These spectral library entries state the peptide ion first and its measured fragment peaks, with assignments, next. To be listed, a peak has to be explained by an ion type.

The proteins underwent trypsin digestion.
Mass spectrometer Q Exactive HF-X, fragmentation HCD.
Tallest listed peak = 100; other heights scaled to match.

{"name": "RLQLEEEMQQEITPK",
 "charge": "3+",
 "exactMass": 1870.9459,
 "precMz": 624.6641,
 "x": [102.057, 104.055, 129.104, 130.089, 147.115, 244.169, 345.218, 398.258, 511.342, 587.349, 640.388, 715.410, 769.427, 826.440, 843.472, 863.435, 898.476, 1029.518],
 "relInt": [41, 61, 55, 27, 94, 72, 65, 27, 35, 26, 47, 40, 52, 19, 23, 20, 100, 30],
 "annotation": ["E immonium", "M immonium", "y1-H2O", "y1-NH3", "y1", "y2", "y3", "b3", "b4", "y5", "b5", "y6", "b6", "y7-NH3", "y7", "b14²⁺", "b7", "b8"]}
Conf.: very strong, 99%